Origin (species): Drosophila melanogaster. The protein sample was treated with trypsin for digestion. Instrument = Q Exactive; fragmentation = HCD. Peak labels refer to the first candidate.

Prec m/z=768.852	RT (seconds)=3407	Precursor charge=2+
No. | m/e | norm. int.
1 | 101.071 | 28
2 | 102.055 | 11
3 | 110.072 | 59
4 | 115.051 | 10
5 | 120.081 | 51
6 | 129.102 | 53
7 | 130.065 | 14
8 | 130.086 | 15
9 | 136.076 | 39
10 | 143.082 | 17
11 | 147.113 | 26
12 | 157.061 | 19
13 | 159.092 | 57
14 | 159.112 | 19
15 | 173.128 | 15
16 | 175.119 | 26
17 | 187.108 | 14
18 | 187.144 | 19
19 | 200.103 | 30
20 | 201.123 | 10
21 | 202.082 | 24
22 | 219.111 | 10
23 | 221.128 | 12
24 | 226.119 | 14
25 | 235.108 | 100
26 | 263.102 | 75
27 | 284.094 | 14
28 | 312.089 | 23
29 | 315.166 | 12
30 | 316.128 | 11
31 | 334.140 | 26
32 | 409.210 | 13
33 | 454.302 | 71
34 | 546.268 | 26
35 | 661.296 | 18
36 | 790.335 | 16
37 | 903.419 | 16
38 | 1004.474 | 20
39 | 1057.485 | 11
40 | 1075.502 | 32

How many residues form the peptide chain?
Its length is 13 residues.

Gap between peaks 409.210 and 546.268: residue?
Observed 137.058, residue mass 137.059, matched to histidine (H).

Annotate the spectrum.
147.11 [y1 +K], 409.21 [y3 +FD], 546.27 [y4 +H], 661.30 [y5 +D], 790.34 [y6 +E], 903.42 [y7 +L], 1004.47 [y8 +T], 1075.50 [y9 +A], 263.10 [b2 +DF], 334.14 [b3 +A], 129.10 [y1-H2O], 130.09 [y1-NH3], 1057.49 [y9-H2O], 316.13 [b3-H2O], 235.11 [a2], 200.10 [internal AQ], 219.11 [internal FA], 101.07 [Q immonium], 102.06 [E immonium], 110.07 [H immonium], 120.08 [F immonium]

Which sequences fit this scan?
DFAQATLEDHFDK
Probability correct: 99%